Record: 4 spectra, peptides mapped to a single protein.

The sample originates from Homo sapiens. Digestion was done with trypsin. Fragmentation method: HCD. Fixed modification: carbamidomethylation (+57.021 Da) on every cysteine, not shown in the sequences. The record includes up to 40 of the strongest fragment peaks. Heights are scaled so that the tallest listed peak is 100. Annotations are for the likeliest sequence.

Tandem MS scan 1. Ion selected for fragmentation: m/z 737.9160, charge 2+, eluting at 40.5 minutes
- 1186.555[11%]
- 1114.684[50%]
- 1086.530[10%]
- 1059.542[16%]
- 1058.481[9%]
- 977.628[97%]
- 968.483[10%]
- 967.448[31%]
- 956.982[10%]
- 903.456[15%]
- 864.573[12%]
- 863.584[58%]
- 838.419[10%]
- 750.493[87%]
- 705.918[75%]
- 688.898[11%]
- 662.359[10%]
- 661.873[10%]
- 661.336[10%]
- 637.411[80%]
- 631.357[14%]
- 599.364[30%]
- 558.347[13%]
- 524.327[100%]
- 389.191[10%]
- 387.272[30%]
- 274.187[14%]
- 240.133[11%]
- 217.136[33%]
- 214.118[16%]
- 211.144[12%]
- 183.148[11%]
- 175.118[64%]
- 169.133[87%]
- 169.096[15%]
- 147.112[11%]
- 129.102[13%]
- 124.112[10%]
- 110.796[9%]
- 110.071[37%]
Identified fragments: 175.118 (y1 +R), 274.187 (y2 +V), 387.272 (y3 +L), 524.327 (y4 +H), 637.411 (y5 +I), 750.493 (y6 +L), 863.584 (y7 +L), 977.628 (y8 +N), 1114.684 (y9 +H), 631.357 (y10 2+ +M(+15.99)), 214.118 (b2 +VN), 838.419 (b7), 599.364 (y10-CH4SO 2+), 661.336 (b6-CH4SO), 705.918 (parent-CH4SO 2+), 110.071 (immonium H)
ID: VNM(+15.99)HNLLIHLVR
Certainty: firm

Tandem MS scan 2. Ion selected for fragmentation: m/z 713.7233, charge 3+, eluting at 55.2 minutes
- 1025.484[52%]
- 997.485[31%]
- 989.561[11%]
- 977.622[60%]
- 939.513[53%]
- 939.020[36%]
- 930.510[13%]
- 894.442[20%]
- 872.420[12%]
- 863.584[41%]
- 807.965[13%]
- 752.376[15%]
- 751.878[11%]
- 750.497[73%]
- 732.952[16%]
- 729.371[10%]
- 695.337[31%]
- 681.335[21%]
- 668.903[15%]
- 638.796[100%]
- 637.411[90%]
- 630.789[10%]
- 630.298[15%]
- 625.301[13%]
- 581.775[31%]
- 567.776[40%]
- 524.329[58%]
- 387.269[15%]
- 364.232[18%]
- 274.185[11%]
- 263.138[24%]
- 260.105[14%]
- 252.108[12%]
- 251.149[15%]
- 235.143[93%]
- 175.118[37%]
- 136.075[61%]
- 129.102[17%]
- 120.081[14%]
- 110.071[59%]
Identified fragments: 175.118 (y1 +R), 274.185 (y2 +V), 387.269 (y3 +L), 524.329 (y4 +H), 637.411 (y5 +I), 750.497 (y6 +L), 863.584 (y7 +L), 977.622 (y8 +N), 807.965 (y13 2+), 939.020 (y15 2+ +FD), 263.138 (b2 +YV), 681.335 (b5 +FDR), 894.442 (b7 +VN), 1025.484 (b8 +M), 581.775 (b9 2+ +H), 638.796 (b10 2+ +N), 695.337 (b11 2+ +L), 751.878 (b12 2+ +L), 930.510 (y15-NH3 2+), 235.143 (a2), 997.485 (a8), 251.149 (IH internal), 252.108 (HN internal), 364.232 (LIH internal), 110.071 (immonium H), 120.081 (immonium F), 136.075 (immonium Y), 752.376 (b12 2+ isotope), 939.513 (y15 2+ isotope)
ID: YVFDRVNMHNLLIHLVR
Certainty: firm

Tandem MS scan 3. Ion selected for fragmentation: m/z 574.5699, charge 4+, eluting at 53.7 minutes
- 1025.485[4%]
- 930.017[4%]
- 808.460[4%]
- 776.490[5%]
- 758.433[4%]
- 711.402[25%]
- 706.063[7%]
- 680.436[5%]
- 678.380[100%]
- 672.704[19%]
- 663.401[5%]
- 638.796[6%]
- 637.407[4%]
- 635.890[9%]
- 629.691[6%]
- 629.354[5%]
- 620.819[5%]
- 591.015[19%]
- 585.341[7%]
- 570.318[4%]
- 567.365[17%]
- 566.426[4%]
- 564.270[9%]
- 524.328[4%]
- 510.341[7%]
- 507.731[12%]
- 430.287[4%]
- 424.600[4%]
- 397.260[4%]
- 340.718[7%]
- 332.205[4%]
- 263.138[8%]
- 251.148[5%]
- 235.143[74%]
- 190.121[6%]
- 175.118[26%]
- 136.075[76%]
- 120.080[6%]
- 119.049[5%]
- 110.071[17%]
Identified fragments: 175.118 (y1 +R), 430.287 (y3 +VR), 340.718 (y5 2+ +HL), 397.260 (y6 2+ +I), 510.341 (y8 2+ +LL), 567.365 (y9 2+ +N), 635.890 (y10 2+ +H), 758.433 (y12 2+ +NM), 591.015 (y14 3+ +RV), 629.354 (y15 3+ +D), 678.380 (y16 3+ +F), 711.402 (y17 3+ +V), 263.138 (b2 +YV), 1025.485 (b8), 638.796 (b10 2+ +HN), 663.401 (y5-NH3), 332.205 (y5-NH3 2+), 776.490 (y6-NH3), 235.143 (a2), 570.318 (parent-NH3 4+), 251.148 (IH internal), 110.071 (immonium H), 120.080 (immonium F), 136.075 (immonium Y), 629.691 (y15 3+ isotope)
ID: YVFDRVNMHNLLIHLVRR
Certainty: firm

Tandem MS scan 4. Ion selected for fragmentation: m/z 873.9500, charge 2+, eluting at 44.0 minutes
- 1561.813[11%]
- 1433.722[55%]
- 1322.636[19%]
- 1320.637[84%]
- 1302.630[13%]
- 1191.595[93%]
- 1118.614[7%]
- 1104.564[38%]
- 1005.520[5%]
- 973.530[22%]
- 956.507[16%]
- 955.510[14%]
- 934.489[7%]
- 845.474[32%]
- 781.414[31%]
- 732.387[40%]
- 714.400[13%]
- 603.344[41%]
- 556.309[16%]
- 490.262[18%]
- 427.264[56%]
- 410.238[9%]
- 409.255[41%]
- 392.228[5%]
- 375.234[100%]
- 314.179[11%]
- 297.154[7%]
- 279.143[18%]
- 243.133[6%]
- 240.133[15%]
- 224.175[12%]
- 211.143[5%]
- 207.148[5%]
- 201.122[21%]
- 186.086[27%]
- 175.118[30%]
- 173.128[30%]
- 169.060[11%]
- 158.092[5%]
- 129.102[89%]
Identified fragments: 175.118 (y1 +R), 375.234 (y3 +SL), 490.262 (y4 +D), 603.344 (y5 +L), 732.387 (y6 +E), 845.474 (y7 +L), 973.530 (y8 +Q), 1104.564 (y9 +M), 1191.595 (y10 +S), 1320.637 (y11 +E), 1433.722 (y12 +L), 1561.813 (y13 +K), 781.414 (y13 2+), 186.086 (b2 +GQ), 314.179 (b3 +K), 427.264 (b4 +L), 556.309 (b5 +E), 955.510 (y8-H2O), 956.507 (y8-NH3), 1302.630 (y11-H2O), 169.060 (b2-NH3), 297.154 (b3-NH3), 409.255 (b4-H2O), 410.238 (b4-NH3), 158.092 (a2), 173.128 (SL-CO internal), 201.122 (SL internal), 243.133 (LE internal)
ID: GQKLESMQLELDSLR
Certainty: firm

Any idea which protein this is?
Coiled-coil domain-containing protein 183 (CCDC183, Q5T5S1).

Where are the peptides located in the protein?
YVFDRVNMHNLLIHLVR (99-115), YVFDRVNMHNLLIHLVRR (99-116), VNMHNLLIHLVR (104-115), GQKLESMQLELDSLR (118-132).

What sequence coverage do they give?
Out of 534 residues, 33; that is 6%.